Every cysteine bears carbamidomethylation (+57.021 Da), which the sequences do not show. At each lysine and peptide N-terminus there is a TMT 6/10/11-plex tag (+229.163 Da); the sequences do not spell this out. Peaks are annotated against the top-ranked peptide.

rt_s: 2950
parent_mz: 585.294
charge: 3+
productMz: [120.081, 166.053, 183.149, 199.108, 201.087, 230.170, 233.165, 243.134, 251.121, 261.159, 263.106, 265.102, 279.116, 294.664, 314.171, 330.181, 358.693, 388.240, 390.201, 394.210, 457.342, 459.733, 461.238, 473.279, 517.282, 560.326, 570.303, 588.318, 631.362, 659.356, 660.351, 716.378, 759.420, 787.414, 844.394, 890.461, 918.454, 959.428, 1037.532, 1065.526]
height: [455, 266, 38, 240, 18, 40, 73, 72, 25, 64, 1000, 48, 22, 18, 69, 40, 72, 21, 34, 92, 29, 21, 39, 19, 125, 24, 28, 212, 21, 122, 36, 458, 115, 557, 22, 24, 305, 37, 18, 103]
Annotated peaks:
120.08	F immonium
166.05	y1
199.11	y2-CH4SO
201.09	int(EA)
230.17	whole tag
233.17	int(FL-CO)
243.13	int(LE)
251.12	int(MF-CO)
261.16	int(FL)
263.11	y2
279.12	int(MF)
314.17	int(LEA)
388.24	b2
390.20	int(FLE)
461.24	int(FLEA)
517.28	b3
560.33	a4
570.30	b4-H2O
588.32	b4
631.36	a5
659.36	b5
716.38	b6
759.42	a7
787.41	b7
890.46	a8
918.45	b8
1037.53	a9
1065.53	b9
Putative peptide: GTEAAGAMFLEAIPM(+15.99)
Confidence: 95%
Formula: C74[13C]4H125N16[15N]O24S2; Calculated monoisotopic mass: 1752.8629 Da; Share of listed intensity explained: 91%; Cleavages seen: 10 of 14; From protein: Alpha-1-antitrypsin (SERPINA1, P01009); Taxon: Homo sapiens; Precursor neutral mass: 1752.860 Da; Order not shown by the fragments: G1-T2, L10-I13

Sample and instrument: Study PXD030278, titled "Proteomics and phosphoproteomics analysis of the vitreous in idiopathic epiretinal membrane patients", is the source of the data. This sample is of Homo sapiens origin. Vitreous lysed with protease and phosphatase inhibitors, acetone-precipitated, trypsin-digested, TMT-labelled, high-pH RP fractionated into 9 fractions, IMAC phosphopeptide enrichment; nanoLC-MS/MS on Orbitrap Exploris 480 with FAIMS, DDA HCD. The sample: material: vitreous humor. Digestion protease: trypsin. Instrument: Orbitrap Exploris 480; fragmentation: HCD.